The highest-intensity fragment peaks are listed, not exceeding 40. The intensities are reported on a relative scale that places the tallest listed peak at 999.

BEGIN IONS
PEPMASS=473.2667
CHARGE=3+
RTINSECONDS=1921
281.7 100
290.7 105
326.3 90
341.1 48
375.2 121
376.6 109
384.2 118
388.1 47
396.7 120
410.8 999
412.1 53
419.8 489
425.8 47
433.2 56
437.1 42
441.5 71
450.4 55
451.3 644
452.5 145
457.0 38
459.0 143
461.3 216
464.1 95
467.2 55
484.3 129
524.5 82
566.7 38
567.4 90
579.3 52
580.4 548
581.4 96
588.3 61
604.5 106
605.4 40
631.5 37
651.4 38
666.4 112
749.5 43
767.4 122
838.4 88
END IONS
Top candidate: [TMTpro]-TMETAEK[TMTpro], 0.85; [TMTpro]-M[Oxidation]EVASEK[TMTpro], 0.10
More than one peptide fits the precursor and some of the fragments.
Molecular formula: C48[13C]14H106N10[15N]4O20S; Calculated monoisotopic mass: 1416.7780 Da; Bond coverage: 5 of 6; Stretches of unproven order: T1-M2
Explained peaks (top candidate):
451.3 → y1 +K[TMTpro]
580.4 → y2 +E
290.7 → y2++
651.4 → y3 +A
326.3 → y3++
376.6 → y4++ +T
441.5 → y5++ +E
666.4 → b3 +[TMTpro]-TME
767.4 → b4 +T
384.2 → b4++
838.4 → b5 +A
419.8 → b5++
484.3 → b6++ +E
749.5 → b4-H2O
375.2 → b4-H2O++
410.8 → b5-H2O++
452.5 → y1 13C
581.4 → y2 13C

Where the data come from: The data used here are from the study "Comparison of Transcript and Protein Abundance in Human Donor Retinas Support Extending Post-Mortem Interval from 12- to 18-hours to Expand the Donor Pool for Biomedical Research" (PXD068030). The sample derives from Homo sapiens. The sample: material: retina (macular punch inferior to fovea); mixed in multiplex: post-mortem interval 12 h and 18 h, 7 donors; fraction: high pH fraction 21% acetonitrile. The digestion used trypsin. These are CID spectra acquired on Orbitrap Eclipse. Expect fragment mass errors of up to 0.5 m/z.